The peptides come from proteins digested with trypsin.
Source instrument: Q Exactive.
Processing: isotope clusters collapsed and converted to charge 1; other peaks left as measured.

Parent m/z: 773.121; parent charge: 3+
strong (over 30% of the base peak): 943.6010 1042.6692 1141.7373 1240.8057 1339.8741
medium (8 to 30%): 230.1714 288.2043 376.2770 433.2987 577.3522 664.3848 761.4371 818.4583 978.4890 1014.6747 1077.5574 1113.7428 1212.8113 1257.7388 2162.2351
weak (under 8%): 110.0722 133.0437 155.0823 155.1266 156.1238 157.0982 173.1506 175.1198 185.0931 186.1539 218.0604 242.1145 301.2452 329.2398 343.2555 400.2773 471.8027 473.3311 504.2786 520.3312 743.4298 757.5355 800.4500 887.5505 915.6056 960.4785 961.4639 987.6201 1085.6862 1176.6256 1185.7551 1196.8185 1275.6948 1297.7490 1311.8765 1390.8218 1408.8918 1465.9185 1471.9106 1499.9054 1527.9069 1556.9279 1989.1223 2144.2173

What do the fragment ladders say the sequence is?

The precursor sits at m/z 773.121 with charge 3+, so the neutral mass is 2316.341 Da.

y ladder, read from the C-terminal end, beginning with water plus a proton (19.018):
y1 376.2770: +357.2592 = K(+229.16)
y2 433.2987: +57.0217 = G
y3 520.3312: +87.0325 = S
y4 577.3522: +57.0210 = G
y5 664.3848: +87.0326 = S
y6 761.4371: +97.0523 = P
y7 818.4583: +57.0212 = G
y8 978.4890: +160.0307 = C(+57.02)
y9 1077.5574: +99.0684 = V
y10 1176.6256: +99.0682 = V
y11 1275.6948: +99.0692 = V
y? 1989.1223: +713.4275 = a gap, not read here
MH+ minus the last y ion: 328.23 = V with the terminal +229.16

b ions in order from the N-terminus, measured from a proton (1.007):
b1 329.2398: +328.2325 = V with the terminal +229.16
b2 400.2773: +71.0375 = A
b3 757.5355: +357.2582 = K(+229.16)
b? 943.6010: +186.0655 = a mass that would fit W, or A + D, or E + G
b? 1042.6692: +99.0682 = V
b? 1141.7373: +99.0681 = V
b? 1240.8057: +99.0684 = V
b? 1339.8741: +99.0684 = V
b? 1499.9054: +160.0313 = C(+57.02)
b? 1556.9279: +57.0225 = G

That gives (+229.16)-VAK(+229.16)(186.0655 Da)VVVVC(+57.02)GPSGSGK(+229.16); these steps do not settle the rest.

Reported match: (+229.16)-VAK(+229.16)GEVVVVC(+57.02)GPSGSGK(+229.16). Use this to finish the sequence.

186.0655 Da is GE, whose residues add up to 186.064.
The whole peptide comes to 2316.344 Da, against 2316.341 measured.

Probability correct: 0.99
Fragment matches: 133.0437 [imm. C(cam)], 155.0823 [internal-GP], 157.0982 [internal-PS-CO], 185.0931 [internal-PS], 218.0604 [internal-C(+57.02)G], 230.1714 [cleaved tag], 242.1145 [internal-GPS], 301.2452 [a1], 329.2398 [b1], 376.2770 [y1], 400.2773 [b2], 433.2987 [y2], 520.3312 [y3], 577.3522 [y4], 664.3848 [y5], 743.4298 [y6-H2O], 757.5355 [b3], 761.4371 [y6], 800.4500 [y7-H2O], 818.4583 [y7], 915.6056 [a5], 943.6010 [b5], 960.4785 [y8-H2O], 961.4639 [y8-NH3], 978.4890 [y8], 1014.6747 [a6], 1042.6692 [b6], 1077.5574 [y9], 1113.7428 [a7], 1141.7373 [b7], 1176.6256 [y10], 1212.8113 [a8], 1240.8057 [b8], 1275.6948 [y11], 1311.8765 [a9], 1339.8741 [b9], 1471.9106 [a10], 1499.9054 [b10], 1556.9279 [b11], 1989.1223 [y16]